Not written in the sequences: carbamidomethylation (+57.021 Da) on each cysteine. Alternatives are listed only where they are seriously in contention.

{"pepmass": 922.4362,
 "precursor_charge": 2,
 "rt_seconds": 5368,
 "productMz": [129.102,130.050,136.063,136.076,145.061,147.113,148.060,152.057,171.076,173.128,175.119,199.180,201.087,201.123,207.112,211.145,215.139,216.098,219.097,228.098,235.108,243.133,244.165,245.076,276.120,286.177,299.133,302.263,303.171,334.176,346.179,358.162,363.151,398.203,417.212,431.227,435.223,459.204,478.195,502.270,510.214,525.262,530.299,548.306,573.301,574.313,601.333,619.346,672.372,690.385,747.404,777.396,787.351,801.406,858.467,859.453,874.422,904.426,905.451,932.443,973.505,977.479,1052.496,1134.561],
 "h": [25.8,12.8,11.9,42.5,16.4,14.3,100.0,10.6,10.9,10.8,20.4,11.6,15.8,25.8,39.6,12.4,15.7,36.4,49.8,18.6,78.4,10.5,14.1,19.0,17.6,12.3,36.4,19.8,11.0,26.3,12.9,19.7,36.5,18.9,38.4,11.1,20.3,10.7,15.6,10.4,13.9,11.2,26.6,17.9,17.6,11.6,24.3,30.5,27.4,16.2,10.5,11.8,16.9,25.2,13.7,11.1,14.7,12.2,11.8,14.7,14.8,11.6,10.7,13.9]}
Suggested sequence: AYVTLAAGETLEDFSGAE
Estimated confidence: 0.99
Formula: C81H122N18O31 | Calculated mass: 1842.8523 Da | Share of listed intensity explained: 61% | Backbone bonds with an ion: 12 of 17 | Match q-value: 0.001 | Order not shown by the fragments: A1-Y2, E9-D13
Explained peaks: y1-H2O+ = 130.050; imm(Y) = 136.076; internal SG = 145.061; y1+ = 148.060; internal VT-CO = 173.128; y2-H2O+ = 201.087; internal VT = 201.123; a2+ = 207.112; internal TL = 215.139; internal SGA = 216.098; y2+ = 219.097; b2+ = 235.108; internal LE = 243.133; internal ED = 245.076; y3+ = 276.120; internal TLA = 286.177; b3+ = 334.176; internal LED = 358.162; y4+ = 363.151; b4-H2O+ = 417.212; b4+ = 435.223; y5+ = 510.214; b5-H2O+ = 530.299; b5+ = 548.306; b6-H2O+ = 601.333; b6+ = 619.346; b7-H2O+ = 672.372; b7+ = 690.385; b8+ = 747.404

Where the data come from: Proteins were proteolysed with trypsin. MS instrument: Q Exactive HF-X | fragmentation: HCD.